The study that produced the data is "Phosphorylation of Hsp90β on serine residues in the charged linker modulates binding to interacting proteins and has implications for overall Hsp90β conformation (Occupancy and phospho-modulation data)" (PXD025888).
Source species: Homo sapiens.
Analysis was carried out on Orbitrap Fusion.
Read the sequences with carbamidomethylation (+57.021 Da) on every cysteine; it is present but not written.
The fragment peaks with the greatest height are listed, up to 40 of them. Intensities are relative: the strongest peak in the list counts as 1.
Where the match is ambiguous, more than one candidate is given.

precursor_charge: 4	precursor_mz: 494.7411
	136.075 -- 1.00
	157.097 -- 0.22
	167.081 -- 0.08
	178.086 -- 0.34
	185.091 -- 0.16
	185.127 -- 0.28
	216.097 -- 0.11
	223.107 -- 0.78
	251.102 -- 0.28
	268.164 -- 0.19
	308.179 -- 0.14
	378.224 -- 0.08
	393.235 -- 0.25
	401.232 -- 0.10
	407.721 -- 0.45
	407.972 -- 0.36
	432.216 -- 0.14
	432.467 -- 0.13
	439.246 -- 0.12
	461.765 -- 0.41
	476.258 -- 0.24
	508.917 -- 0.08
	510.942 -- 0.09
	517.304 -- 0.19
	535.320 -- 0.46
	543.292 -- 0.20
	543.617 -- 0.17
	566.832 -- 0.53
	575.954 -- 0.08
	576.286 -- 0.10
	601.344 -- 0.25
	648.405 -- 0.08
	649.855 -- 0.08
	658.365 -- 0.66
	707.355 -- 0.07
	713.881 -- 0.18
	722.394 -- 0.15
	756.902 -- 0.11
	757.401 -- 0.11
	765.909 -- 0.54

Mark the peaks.
imm Y 136.075
a_2 223.107
y_11-H3PO4^2 658.365
y_13-H3PO4^2 765.909
y_9^2 566.832
y_4 535.320
y_7^2 461.765
y_1 185.127
b_2 251.102
y_10-H3PO4^2 601.344
y_6^2 393.235
internal-SP-CO 157.097
y_4-H2O 517.304
y_4^2 268.164
internal-SP 185.091
y_12-H3PO4^2 722.394
y_7^3 308.179
y_14^4 432.216
y_14^4 isotope 432.467
internal-SQ 216.097
y_14^3 isotope 576.286
y_9^3 378.224
internal-SP-H2O 167.081
y_5 648.405
y_14^3 575.954
y_11^2 707.355

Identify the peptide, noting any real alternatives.
YSPSQNS(+79.97)PIHHIPSR(+10.01)R(+10.01) [almost certain]